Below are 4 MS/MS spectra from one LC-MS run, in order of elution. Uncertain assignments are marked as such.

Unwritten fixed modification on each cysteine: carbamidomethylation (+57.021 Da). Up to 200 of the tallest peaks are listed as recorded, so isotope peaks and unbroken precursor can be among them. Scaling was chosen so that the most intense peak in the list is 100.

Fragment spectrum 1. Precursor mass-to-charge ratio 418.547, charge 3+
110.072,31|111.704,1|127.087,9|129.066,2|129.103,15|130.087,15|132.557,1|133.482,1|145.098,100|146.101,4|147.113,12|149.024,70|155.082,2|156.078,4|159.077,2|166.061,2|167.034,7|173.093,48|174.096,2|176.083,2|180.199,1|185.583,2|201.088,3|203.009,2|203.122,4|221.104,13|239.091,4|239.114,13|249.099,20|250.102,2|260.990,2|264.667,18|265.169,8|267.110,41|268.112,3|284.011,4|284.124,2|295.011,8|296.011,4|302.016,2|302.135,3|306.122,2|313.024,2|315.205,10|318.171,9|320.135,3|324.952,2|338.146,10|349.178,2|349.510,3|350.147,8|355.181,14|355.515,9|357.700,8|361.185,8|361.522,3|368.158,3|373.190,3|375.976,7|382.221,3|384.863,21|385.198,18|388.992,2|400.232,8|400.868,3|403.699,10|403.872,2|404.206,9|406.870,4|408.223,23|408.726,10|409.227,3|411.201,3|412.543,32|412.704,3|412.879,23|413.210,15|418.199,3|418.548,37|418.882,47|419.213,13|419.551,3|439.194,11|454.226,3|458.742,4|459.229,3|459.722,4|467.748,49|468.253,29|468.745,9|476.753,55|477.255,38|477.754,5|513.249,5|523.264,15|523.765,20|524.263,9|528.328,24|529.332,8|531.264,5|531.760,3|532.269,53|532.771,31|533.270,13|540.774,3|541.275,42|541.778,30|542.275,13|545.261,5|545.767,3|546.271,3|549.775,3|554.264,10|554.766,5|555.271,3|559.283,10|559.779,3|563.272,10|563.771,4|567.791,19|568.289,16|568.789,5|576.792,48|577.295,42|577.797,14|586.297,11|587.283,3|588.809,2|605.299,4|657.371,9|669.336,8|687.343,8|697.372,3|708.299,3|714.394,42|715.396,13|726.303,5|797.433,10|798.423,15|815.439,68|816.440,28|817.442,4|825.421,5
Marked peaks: 147.113 [y1+ +K] | 315.205 [y3+ +PA] | 528.328 [y5+ +GR] | 264.667 [y5++] | 657.371 [y6+ +E] | 714.394 [y7+ +G] | 357.700 [y7++] | 815.439 [y8+ +T] | 408.223 [y8++] | 476.753 [y9++ +H] | 318.171 [y9+++] | 541.275 [y10++ +E] | 361.185 [y10+++] | 576.792 [y11++ +A] | 384.863 [y11+++] | 173.093 [b2+ +TA] | 302.135 [b3+ +E] | 439.194 [b4+ +H] | 726.303 [b7+ +TGE] | 554.264 [b11++] | 129.103 [y1-H2O+] | 130.087 [y1-NH3+] | 697.372 [y7-NH3+] | 797.433 [y8-H2O+] | 467.748 [y9-H2O++] | 532.269 [y10-H2O++] | 567.791 [y11-H2O++] | 155.082 [b2-H2O+] | 284.124 [b3-H2O+] | 708.299 [b7-H2O+] | 545.261 [b11-H2O++] | 145.098 [a2+] | 411.201 [a4+] | 412.543 [p-H2O+++] | 418.548 [p+++] | 159.077 [internal-TG] | 201.088 [internal-AE] | 221.104 [internal-HT-H2O] | 239.114 [internal-HT] | 249.099 [internal-EH-H2O] | 267.110 [internal-EH] | 320.135 [internal-AEH-H2O] | 338.146 [internal-AEH] | 350.147 [internal-EHT-H2O] | 368.158 [internal-EHT] | 382.221 [internal-GRPA] | 110.072 [imm(H)] | 146.101 [a2+ 13C] | 174.096 [b2+ 13C] | 250.102 [internal-EH-H2O 13C] | 265.169 [y5++ 13C] | 268.112 [internal-EH 13C] | 361.522 [y10+++ 13C] | 385.198 [y11+++ 13C] | 408.726 [y8++ 13C] | 409.227 [y8++ 13C2] | 412.879 [p-H2O+++ 13C] | 413.210 [p-H2O+++ 13C2] | 418.882 [p+++ 13C] | 419.213 [p+++ 13C2] | 419.551 [p+++ 13C3] | 468.253 [y9-H2O++ 13C] | 477.255 [y9++ 13C] | 477.754 [y9++ 13C2] | 529.332 [y5+ 13C] | 532.771 [y10-H2O++ 13C] | 533.270 [y10-H2O++ 13C2] | 541.778 [y10++ 13C] | 542.275 [y10++ 13C2] | 545.767 [b11-H2O++ 13C] | 546.271 [b11-H2O++ 13C2] | 554.766 [b11++ 13C] | 555.271 [b11++ 13C2] | 568.289 [y11-H2O++ 13C] | 568.789 [y11-H2O++ 13C2] | 577.295 [y11++ 13C] | 577.797 [y11++ 13C2] | 715.396 [y7+ 13C] | 816.440 [y8+ 13C] | 817.442 [y8+ 13C2]
Best match: TAEHTGEGRPAK (99%)
Modified residues: none
Source protein: Protein cordon-bleu (COBL, O75128)
Observed mass: 1252.619 Da

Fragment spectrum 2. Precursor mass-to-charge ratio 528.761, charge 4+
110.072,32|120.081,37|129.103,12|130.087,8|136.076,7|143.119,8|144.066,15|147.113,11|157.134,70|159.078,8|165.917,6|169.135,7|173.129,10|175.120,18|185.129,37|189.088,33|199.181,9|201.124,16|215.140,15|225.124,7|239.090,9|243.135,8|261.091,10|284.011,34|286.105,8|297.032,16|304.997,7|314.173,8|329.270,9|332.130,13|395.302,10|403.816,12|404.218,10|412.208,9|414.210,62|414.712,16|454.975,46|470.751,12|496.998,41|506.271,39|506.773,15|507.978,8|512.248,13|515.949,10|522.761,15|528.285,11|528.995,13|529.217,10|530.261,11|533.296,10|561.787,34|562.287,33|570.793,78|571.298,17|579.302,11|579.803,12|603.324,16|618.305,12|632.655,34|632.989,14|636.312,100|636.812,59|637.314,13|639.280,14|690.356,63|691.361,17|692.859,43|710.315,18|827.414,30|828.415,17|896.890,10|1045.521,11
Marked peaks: 175.120 [y1+ +R] | 603.324 [y6+] | 690.356 [y7+ +S] | 827.414 [y8+ +H] | 414.210 [y8++] | 470.751 [y9++ +I] | 314.173 [y9+++] | 506.271 [y10++ +A] | 570.793 [y11++ +E] | 636.312 [y12++ +M] | 692.859 [y13++ +L] | 632.655 [y18+++] | 561.787 [y11-H2O++] | 286.105 [b3-H2O+] | 639.280 [b6-H2O+] | 710.315 [b7-H2O+] | 412.208 [b8-H2O++] | 189.088 [a2+] | 157.134 [internal-AL-CO] | 159.078 [internal-SA] | 173.129 [internal-SL-CO] | 185.129 [internal-AL] | 201.124 [internal-SL] | 261.091 [internal-ME] | 332.130 [internal-MEA] | 110.072 [imm(H)] | 414.712 [y8++ 13C] | 506.773 [y10++ 13C] | 562.287 [y11-H2O++ 13C] | 571.298 [y11++ 13C] | 632.989 [y18+++ 13C] | 636.812 [y12++ 13C] | 637.314 [y12++ 13C2] | 691.361 [y7+ 13C] | 828.415 [y8+ 13C]
Best match: DTSLH[+15.9949]SALMEAIHSAGGKDR (65%) / DTSLHSALM[+15.9949]EAIHSAGGKDR (35%)
The fragments leave the site open.
Source protein: Protein cordon-bleu (COBL, O75128)
Observed mass: 2111.015 Da

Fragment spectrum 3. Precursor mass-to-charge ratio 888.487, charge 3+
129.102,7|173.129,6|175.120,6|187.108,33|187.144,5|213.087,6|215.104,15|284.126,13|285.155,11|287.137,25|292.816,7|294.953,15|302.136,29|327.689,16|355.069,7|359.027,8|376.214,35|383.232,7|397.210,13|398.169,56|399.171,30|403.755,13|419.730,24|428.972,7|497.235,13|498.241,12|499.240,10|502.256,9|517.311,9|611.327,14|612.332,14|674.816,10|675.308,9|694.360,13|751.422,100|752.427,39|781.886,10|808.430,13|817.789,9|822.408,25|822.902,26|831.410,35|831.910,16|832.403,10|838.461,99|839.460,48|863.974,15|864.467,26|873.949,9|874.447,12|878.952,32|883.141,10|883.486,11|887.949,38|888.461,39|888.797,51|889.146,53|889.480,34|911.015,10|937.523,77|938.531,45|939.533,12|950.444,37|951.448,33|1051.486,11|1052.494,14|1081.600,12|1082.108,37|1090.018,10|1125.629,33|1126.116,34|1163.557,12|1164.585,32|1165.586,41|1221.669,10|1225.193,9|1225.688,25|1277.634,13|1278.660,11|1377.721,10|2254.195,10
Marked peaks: 175.120 [y1+ +R] | 517.311 [y5+] | 327.689 [y6++ +H] | 751.422 [y7+ +P] | 376.214 [y7++] | 838.461 [y8+ +S] | 419.730 [y8++] | 937.523 [y9+ +V] | 1221.669 [y12+ +GNL] | 1081.600 [y21++] | 1225.193 [y24++ +SLS] | 215.104 [b2+ +DV] | 302.136 [b3+ +S] | 502.256 [b5+ +LS] | 863.974 [b17++] | 284.126 [b3-H2O+] | 397.210 [b4-H2O+] | 187.108 [a2+] | 285.155 [internal-LGN] | 752.427 [y7+ 13C] | 839.460 [y8+ 13C] | 938.531 [y9+ 13C] | 939.533 [y9+ 13C2] | 1225.688 [y24++ 13C]
Best match: DVSLSTGAIKIDELGNLVSPHATGIR (90%)
Modified residues: none
Source protein: Protein cordon-bleu (COBL, O75128)
Observed mass: 2662.439 Da

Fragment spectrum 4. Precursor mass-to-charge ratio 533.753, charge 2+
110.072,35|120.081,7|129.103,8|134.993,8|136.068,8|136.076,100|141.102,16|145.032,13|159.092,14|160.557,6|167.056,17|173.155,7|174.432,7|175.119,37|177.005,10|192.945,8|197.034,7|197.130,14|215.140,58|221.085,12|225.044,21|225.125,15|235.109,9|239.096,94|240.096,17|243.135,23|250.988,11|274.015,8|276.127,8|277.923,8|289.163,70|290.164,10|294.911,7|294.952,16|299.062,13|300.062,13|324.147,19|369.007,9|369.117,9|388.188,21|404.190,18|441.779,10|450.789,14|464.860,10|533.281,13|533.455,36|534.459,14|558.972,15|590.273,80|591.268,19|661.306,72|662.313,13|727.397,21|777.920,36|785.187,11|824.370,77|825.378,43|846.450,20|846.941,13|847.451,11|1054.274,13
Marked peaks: 175.119 [y1+ +R] | 289.163 [y2+ +N] | 404.190 [y3+ +D] | 590.273 [y4+ +W] | 661.306 [y5+ +A] | 824.370 [y6+ +Y] | 243.135 [b2+ +EL] | 225.125 [b2-H2O+] | 388.188 [b3-H2O+] | 215.140 [a2+] | 235.109 [internal-YA] | 136.076 [imm(Y)] | 159.092 [imm(W)] | 290.164 [y2+ 13C] | 662.313 [y5+ 13C] | 825.378 [y6+ 13C]
Best match: ELYAWDNR (99%)
Modified residues: none
Source protein: Protein cordon-bleu (COBL, O75128)
Observed mass: 1065.491 Da

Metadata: This sample is of Homo sapiens origin. Enzyme: trypsin. Fragmented by HCD.